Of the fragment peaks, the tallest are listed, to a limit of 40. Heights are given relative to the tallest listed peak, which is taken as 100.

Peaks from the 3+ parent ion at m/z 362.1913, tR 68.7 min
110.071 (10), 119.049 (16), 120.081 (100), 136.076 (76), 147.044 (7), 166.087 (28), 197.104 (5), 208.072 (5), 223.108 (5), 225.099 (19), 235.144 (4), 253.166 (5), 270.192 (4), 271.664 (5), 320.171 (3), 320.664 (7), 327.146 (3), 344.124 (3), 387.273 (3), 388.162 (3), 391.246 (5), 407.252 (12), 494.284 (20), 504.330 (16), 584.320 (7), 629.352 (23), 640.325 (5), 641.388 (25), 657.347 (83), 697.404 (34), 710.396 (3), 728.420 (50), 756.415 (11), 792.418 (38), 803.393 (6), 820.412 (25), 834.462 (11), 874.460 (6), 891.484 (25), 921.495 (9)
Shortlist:
1. YSHLRYVF, confident
Modified residues: none; Formula: C53H73N13O12; Matched intensity: 73%; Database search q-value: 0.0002; From protein: Protocadherin Fat 1 (FAT1, Q14517); Species: Homo sapiens; Order not shown by the fragments: none
Fragment ions:
F immonium	120.081
b5	657.347
Y immonium	136.076
a6	792.418
y5	697.404
y1	166.087
b6	820.412
a5	629.352
int(SHLR)	494.284
int(SH)	225.099
int(HLR)	407.252
y6	834.462
H immonium	110.071
y7	921.495
y4	584.320
b5-NH3++	320.664
b5-NH3	640.325
a2	223.108
int(SH-CO)	197.104
int(LR)	270.192
b5-H2O++	320.171
b3	388.162

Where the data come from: The sample originates from Homo sapiens. Sample details: material: primary tumor tissue (colon); clinical group: colorectal adenocarcinoma; extract: HLA class I peptides (W6/32 immunoprecipitation). The samples were not digested with a protease. Analysis was carried out on Orbitrap Ascend.